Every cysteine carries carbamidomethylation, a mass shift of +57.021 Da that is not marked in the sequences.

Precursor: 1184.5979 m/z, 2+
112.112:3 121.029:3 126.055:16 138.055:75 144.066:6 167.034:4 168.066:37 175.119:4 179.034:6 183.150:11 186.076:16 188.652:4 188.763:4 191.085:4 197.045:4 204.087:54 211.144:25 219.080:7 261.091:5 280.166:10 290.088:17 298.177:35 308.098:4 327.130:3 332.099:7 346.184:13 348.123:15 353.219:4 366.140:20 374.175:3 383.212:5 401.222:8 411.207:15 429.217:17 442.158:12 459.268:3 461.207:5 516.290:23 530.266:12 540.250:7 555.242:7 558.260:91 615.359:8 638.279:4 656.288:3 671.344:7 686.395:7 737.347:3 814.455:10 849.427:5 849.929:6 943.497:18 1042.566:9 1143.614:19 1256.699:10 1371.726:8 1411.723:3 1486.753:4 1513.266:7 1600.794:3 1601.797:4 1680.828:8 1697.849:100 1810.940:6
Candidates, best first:
  [+26.0157]-IASMEIPNDDITVEQAVGLGNR - 85%
Modifications: an acetaldehyde adduct on the N-terminus; Mass error: +3.0 ppm; Intensity explained: 65%; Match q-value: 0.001; Order not fixed by the main ion series: I1-A2, G20-N21
Assigned peaks: 1697.849 y16, 558.260 b5, 298.177 b3, 211.144 b2, 516.290 y5, 1143.614 y11, 943.497 y9, 429.217 b4, 348.123 internal-SME, 411.207 b4-H2O, 346.184 y3, 530.266 a5, 442.158 internal-PNDD, 183.150 a2, 280.166 b3-H2O, 1256.699 y12, 814.455 y8, 1042.566 y10, 401.222 a4, 1680.828 y16-NH3, 615.359 y6, 1371.726 y13, 219.080 internal-SM, 555.242 internal-PNDDI, 671.344 b6, 540.250 b5-H2O, 686.395 y7, 849.929 y16 2+ isotope, 1810.940 y17, 261.091 internal-ME, 849.427 y16 2+, 461.207 internal-SMEI, 175.119 y1, 1486.753 y14, 191.085 internal-SM-CO, 1601.797 y15 isotope, 459.268 y4, 374.175 internal-MEI, 112.112 a1, 1600.794 y15, 327.130 internal-PND, 656.288 internal-PNDDIT

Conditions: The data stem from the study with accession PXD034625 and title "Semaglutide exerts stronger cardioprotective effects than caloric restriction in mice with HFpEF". Sample species: Mus musculus. Proteins from plasma digested with trypsin, peptides fractionated offline (Dionex Ultimate 3000), separated by Easy-nLC 1200 and measured on Orbitrap Exploris 480 or Q Exactive HF; DDA library runs, DIA for samples. Conditions of this sample: material: blood plasma. Cleavage enzyme: trypsin. Fragment ions were generated by HCD.